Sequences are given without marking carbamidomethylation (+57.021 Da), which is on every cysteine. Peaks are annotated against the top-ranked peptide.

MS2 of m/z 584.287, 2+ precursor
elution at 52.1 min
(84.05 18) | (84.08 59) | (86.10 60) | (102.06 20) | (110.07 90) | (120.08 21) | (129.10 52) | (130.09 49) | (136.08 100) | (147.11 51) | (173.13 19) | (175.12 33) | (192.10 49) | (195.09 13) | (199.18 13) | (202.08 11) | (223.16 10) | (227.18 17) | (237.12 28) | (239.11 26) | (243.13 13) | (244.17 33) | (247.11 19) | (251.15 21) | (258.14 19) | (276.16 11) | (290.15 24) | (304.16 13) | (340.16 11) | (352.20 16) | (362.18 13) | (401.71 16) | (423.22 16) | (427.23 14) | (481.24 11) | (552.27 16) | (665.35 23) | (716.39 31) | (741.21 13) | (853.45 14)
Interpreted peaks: 147.11 [y(1)], 276.16 [y(2)], 423.22 [y(3)], 552.27 [y(4)], 665.35 [y(5)], 401.71 [y(6)^2], 129.10 [y(1)-H2O], 130.09 [y(1)-NH3], 258.14 [y(2)-H2O], 247.11 [b(2)-H2O], 237.12 [a(2)], 223.16 [int. HL-CO], 239.11 [int. TH], 243.13 [int. LE], 251.15 [int. HL], 340.16 [int. TTH], 352.20 [int. THL], 481.24 [int. THLE], 84.05 [imm(E-H2O)], 84.08 [imm(K-NH3)], 86.10 [imm(L/I)], 102.06 [imm(E)], 110.07 [imm(H)], 120.08 [imm(F)], 136.08 [imm(Y)]
Hits:
#1 YTTHLEFEK, near certain
Modified residues: none | Monoisotopic mass: 1166.5608 Da | Explained intensity: 71% | Backbone bonds with an ion: 6 of 8 | Precursor neutral mass: 1166.559 Da | Order not fixed by the main ion series: Y1-T3

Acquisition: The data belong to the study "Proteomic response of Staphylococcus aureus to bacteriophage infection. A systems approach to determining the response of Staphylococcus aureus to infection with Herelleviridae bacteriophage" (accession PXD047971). Species: Staphylococcus aureus. Experimental condition: strain: SA191REV (sequence type 239); material: cells; medium: LB. Enzymatic digestion was performed using trypsin. Instrument used: Q Exactive HF.